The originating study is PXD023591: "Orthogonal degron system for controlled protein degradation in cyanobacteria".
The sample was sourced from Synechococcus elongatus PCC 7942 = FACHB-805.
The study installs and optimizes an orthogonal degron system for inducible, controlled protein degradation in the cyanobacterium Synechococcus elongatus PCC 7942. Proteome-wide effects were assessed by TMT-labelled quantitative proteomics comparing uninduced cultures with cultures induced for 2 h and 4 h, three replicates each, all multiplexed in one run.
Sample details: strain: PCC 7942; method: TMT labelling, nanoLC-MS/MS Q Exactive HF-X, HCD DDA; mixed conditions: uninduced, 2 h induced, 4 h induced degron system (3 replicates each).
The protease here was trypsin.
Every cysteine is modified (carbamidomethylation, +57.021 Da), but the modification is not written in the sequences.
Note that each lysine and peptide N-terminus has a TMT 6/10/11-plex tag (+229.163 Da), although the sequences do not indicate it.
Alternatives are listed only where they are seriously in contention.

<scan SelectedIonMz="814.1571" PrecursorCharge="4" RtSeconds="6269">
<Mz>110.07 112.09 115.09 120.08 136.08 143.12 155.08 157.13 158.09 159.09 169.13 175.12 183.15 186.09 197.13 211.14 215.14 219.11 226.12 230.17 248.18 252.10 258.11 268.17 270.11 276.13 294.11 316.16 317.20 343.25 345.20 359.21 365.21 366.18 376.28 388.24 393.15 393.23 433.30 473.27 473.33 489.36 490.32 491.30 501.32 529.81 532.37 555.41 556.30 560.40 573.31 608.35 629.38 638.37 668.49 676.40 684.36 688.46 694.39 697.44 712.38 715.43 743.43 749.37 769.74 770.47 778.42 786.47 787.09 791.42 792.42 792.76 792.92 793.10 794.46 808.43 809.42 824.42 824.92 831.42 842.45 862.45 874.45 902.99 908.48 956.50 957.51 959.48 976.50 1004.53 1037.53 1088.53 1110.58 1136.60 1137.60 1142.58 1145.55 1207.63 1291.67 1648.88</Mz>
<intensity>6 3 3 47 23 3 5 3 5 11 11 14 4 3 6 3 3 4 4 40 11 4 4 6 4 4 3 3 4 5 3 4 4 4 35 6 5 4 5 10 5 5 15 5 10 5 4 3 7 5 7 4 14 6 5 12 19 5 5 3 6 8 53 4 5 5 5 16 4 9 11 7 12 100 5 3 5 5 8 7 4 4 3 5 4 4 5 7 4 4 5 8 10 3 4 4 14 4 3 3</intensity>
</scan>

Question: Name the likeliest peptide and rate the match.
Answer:
- YYQFQEGPVAFFALDTNGNADWNK, 99%

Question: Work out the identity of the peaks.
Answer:
- y1, 376.28
- y2, 490.32
- y3, 676.40
- y4, 791.42
- y5, 862.45
- y6, 976.50
- b1, 393.23
- b2, 556.30
- b3, 684.36
- b4, 831.42
- b5, 959.48
- b6, 1088.53
- b7, 1145.55
- internal-PVA, 268.17
- internal-AFF, 366.18
- immonium F, 120.08
- immonium Y, 136.08
- immonium W, 159.09
- tag ion, 230.17

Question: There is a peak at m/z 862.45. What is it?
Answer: That peak, m/z 862.45, is y5: the last 5 residues (ADWNK), charge 1+.

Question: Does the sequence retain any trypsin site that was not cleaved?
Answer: The peptide contains none.